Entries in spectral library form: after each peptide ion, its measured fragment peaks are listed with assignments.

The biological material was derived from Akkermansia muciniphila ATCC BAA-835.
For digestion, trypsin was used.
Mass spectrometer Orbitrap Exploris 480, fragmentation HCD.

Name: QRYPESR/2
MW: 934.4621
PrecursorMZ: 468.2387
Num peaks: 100
101.071 47 a1
110.071 229
112.087 131 R-NH3 immonium
113.071 43
115.087 180
116.071 50
120.080 240
129.102 430
130.086 79
136.075 141 Y immonium
141.103 45
143.082 47
147.113 266
149.118 55
157.109 51 y1-H2O
158.093 135 y1-NH3
175.119 662 y1
215.138 167
218.150 64
223.155 172
243.133 48
244.627 90 y4²⁺
245.077 48
245.124 109 y2-NH3
251.114 92
251.151 459
262.151 999 y2
266.125 77
268.140 185 b2-NH3
278.178 47
285.168 169 b2
294.180 315
295.184 418
296.186 605
304.177 77
322.188 102
331.232 54
340.197 46
360.202 52
371.684 79
381.262 61
403.685 100
404.200 47
407.738 80
411.219 44
431.201 116 b3-NH3
435.716 57
436.214 60
438.224 76
438.298 45
438.797 76
442.247 69
442.749 97
443.250 97
448.226 116 b3
450.224 77
450.292 60
450.719 403
457.771 45
459.233 871 parent-H2O²⁺
459.728 836 parent-NH3²⁺
459.805 443
488.246 434 y4
576.277 62
577.282 65
579.304 81
579.805 188
605.305 150
621.310 43
629.821 91
630.322 181
633.422 61
635.312 66
635.823 52
644.330 61
644.831 115
646.329 235 a5
651.309 460 y5
656.316 110 b5-H2O
657.299 128 b5-NH3
666.438 58
669.306 78
674.326 802 b5
685.377 71
686.376 176
691.302 89
692.303 202
743.351 73 b6-H2O
744.488 55
761.365 141
761.513 182
762.525 55
779.368 92
779.527 71
790.390 64 y6-NH3
814.468 65
815.475 66
821.333 165
822.357 66
876.578 84
Match probability: 0.95

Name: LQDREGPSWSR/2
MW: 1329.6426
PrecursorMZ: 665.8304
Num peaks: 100
110.071 152
112.087 91 R-NH3 immonium
115.087 77
129.102 812
130.087 122
131.118 99
147.113 335
157.133 445
158.093 114 y1-NH3
159.092 100 W immonium
175.119 689 y1
185.128 494
200.139 191
240.135 87
242.150 147 b2
245.125 75 y2-NH3
256.166 465
258.146 201
262.153 93 y2
268.167 82
271.176 139
276.155 272
278.115 177
299.173 83
303.179 100
327.202 134
371.249 86
377.181 173
378.185 221
396.224 189
422.219 96
446.260 149
467.261 334
487.744 999 y8²⁺
501.786 134
502.289 255
513.280 109 b4
517.299 141
537.312 151
537.806 236
538.326 163
545.258 119 y9²⁺
564.815 70
566.330 355
572.828 126
573.324 552
591.772 88
600.779 88 y10-NH3²⁺
614.322 77 a5
616.367 83
617.374 130
629.869 251
630.361 87
632.320 137 y5
637.406 109
642.323 185 b5
643.817 115
647.365 182
648.354 597
648.805 167
650.822 110
656.365 112
656.822 628 parent-H2O²⁺
657.316 693 parent-NH3²⁺
689.336 469 y6
699.352 88 b6
714.401 73
745.409 89
746.412 214
800.392 84
818.381 248 y7
856.458 121
857.449 199
865.421 74 b8-H2O
870.483 72
873.466 143
874.472 382
875.475 520
883.426 194 b8
940.516 160
941.528 173
957.457 87 y8-NH3
999.530 83
1001.567 76
1002.571 207
1003.563 405
1004.581 77
1027.520 95
1041.513 104 a9
1054.625 92
1069.510 179 b9
1072.471 380 y9-NH3
1073.607 100
1074.605 318
1128.558 87
1144.644 131
1145.641 406
1156.535 192 b10
1174.545 146
1183.609 79
Match probability: 0.99

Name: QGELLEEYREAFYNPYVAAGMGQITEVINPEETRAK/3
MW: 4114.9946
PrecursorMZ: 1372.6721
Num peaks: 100
136.076 105 Y immonium
152.564 119
152.583 86
152.601 147
152.638 89
186.088 64 b2
233.129 135 internal-PY-CO
261.123 145 internal-PY
315.129 152 b3
360.193 177 internal-PYV
375.163 82
411.186 77 b4-NH3
428.214 93 b4
431.230 111 internal-PYVA
474.229 66
475.300 204 y4
502.266 71 internal-PYVAA
516.221 68
541.301 78 b5
604.341 116 y5
659.814 69 b11²⁺
693.859 81 y12²⁺
733.359 106 b12²⁺
733.850 75
750.410 61 y13²⁺
799.382 57 b7
814.435 61 y14²⁺
814.903 86
815.386 79
830.437 999 y7
842.948 134 y15²⁺
862.901 71 b14-H2O²⁺
863.397 134 b14-NH3²⁺
871.907 358 b14²⁺
908.466 70 y16²⁺
911.914 58 b15-NH3²⁺
920.432 123 b15²⁺
920.933 186 b15²⁺ isotope
927.457 79 y8-NH3
936.979 165 y17²⁺
937.478 212 y17²⁺ isotope
944.479 705 y8
972.499 123 y18²⁺
972.999 167 y18²⁺ isotope
979.456 73
987.969 68
988.476 119
993.447 119 b16-NH3²⁺
1001.961 132 b16²⁺
1002.463 261 b16²⁺ isotope
1008.020 175 y19²⁺
1042.506 58 b17-H2O²⁺
1042.993 113 b17-NH3²⁺
1051.512 114 b17²⁺
1051.999 253
1052.486 110
1057.563 510 y9
1058.032 111
1078.516 93 b18-NH3²⁺
1087.028 111 b18²⁺
1087.519 179
1114.033 67 b19-NH3²⁺
1122.556 67 b19²⁺
1123.031 79
1151.051 58 b20²⁺
1151.556 128 b20²⁺ isotope
1152.040 70
1156.631 268 y10
1158.598 58
1187.613 236 y22²⁺
1188.111 425 y22²⁺ isotope
1230.607 88
1244.650 62 y23²⁺
1245.132 176
1245.608 139
1268.641 62 y11-NH3
1285.670 195 y11
1301.624 83 b11-NH3
1309.613 80
1318.633 161 b11
1361.328 105
1364.675 110
1366.153 105
1366.992 526 parent-NH3³⁺
1386.717 506 y12
1448.670 67 b12-NH3
1465.711 128 b12
1499.804 183 y13
1530.743 57
1611.736 60 b13-NH3
1628.780 151 b13
1684.900 178 y15
1686.848 62
1724.861 59
1725.810 115 b14-NH3
1726.772 113
1742.809 217 b14
1872.937 89 y17
1873.949 123 y17 isotope
2015.037 68 y19
Match probability: 0.99

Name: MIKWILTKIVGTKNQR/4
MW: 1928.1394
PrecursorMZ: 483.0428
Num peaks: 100
104.053 307 M immonium
110.071 107
120.081 62
129.102 999
143.119 26
159.091 77 W immonium
172.115 161
175.119 51 y1
185.165 48
197.164 30
212.139 26 internal-TK-H2O
217.137 761 a2
230.150 126 internal-TK
242.188 58 internal-IK
245.130 95 b2
272.174 100 internal-WI-CO
298.156 44
298.700 31
300.172 64 internal-WI
303.178 46 y2
322.701 129
323.688 27 y5²⁺
325.223 32 internal-LTK-H2O
342.874 27
343.235 57 internal-LTK
352.194 122 y6²⁺
355.125 36
373.227 42 b3
375.235 41
379.241 27
382.231 55 y10³⁺
392.726 30 y7-H2O²⁺
400.273 46
401.729 228 y7²⁺
410.209 45
412.146 43
413.255 30 internal-WIL
417.220 319 y3
419.928 45 y11³⁺
422.012 44 y14⁴⁺
428.271 50
442.300 59 internal-TKIV
449.754 28 y8-NH3²⁺
450.282 38 y15⁴⁺
458.271 239 y8²⁺
466.788 42
471.294 27
474.289 36
477.994 84
478.243 83
478.543 90 parent-H2O⁴⁺
478.790 88 parent-NH3⁴⁺
479.037 56 parent-NH3⁴⁺ isotope
513.354 44
513.642 34
513.970 80
519.645 85 y13³⁺
522.320 199 y9²⁺
533.278 52
541.354 38
545.313 116 y4
551.001 35
556.343 64
556.671 177
559.302 95 b4
562.345 552 y14³⁺
562.785 27
563.843 47 y10-H2O²⁺
569.341 28
572.843 388 y10²⁺
577.294 74
592.815 30
593.316 41
600.036 88 y15³⁺
603.365 45
607.312 86
620.380 46 y11-H2O²⁺
620.873 29 y11-NH3²⁺
629.386 372 y11²⁺
629.510 29
642.393 68 b11²⁺
644.402 34
646.362 70 y5
672.391 141 b5
676.921 42 y12-H2O²⁺
685.927 314 y12²⁺
703.384 411 y6
755.489 40
756.466 26
769.965 39 y13-H2O²⁺
770.471 109
770.959 34
778.966 521 y13²⁺
785.469 41 b6
786.456 27
802.452 358 y7
854.551 32
915.536 194 y8
1043.634 49 y9
1144.691 29 y10
Match probability: 0.99